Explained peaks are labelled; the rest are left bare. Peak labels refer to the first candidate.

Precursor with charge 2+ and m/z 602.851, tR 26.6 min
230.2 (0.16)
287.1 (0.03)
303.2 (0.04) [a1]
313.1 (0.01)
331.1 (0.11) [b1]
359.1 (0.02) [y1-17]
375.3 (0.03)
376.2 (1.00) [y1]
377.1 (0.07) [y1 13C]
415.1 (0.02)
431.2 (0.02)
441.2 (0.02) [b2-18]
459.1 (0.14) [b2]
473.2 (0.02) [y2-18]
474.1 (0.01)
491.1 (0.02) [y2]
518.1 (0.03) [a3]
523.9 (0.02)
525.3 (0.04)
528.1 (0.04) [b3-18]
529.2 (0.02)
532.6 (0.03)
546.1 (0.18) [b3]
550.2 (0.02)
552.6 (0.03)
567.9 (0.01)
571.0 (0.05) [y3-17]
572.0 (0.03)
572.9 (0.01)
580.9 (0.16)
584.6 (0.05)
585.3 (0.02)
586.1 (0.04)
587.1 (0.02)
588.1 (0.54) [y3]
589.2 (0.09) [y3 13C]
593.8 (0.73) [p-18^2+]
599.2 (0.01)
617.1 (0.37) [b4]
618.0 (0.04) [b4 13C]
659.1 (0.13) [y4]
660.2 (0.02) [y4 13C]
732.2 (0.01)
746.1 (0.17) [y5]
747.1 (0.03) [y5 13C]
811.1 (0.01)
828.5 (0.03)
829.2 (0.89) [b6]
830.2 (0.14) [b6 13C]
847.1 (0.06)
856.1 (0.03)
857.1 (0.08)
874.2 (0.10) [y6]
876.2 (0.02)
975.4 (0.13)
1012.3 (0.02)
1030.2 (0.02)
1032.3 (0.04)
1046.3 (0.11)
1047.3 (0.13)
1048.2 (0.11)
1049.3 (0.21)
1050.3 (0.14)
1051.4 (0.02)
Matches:
* [TMT6plex]-TQSAPDK[TMT6plex]: 99%
Elemental formula: C46[13C]8H91N11[15N]2O17
Backbone bonds with an ion: 6 of 6
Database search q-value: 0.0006
Protein's organism: Mus musculus
Observed mass: 1203.687 Da
Order not fixed by the main ion series: none

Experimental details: Sample from Mus musculus. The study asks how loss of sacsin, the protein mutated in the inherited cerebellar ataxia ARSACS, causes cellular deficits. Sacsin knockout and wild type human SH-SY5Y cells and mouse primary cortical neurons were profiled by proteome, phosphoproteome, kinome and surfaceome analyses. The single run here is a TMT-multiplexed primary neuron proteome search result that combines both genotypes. Enzymatic digestion was performed using trypsin. The spectra were recorded with CID fragmentation. Fragment masses are of low resolution, good to about 0.5 m/z.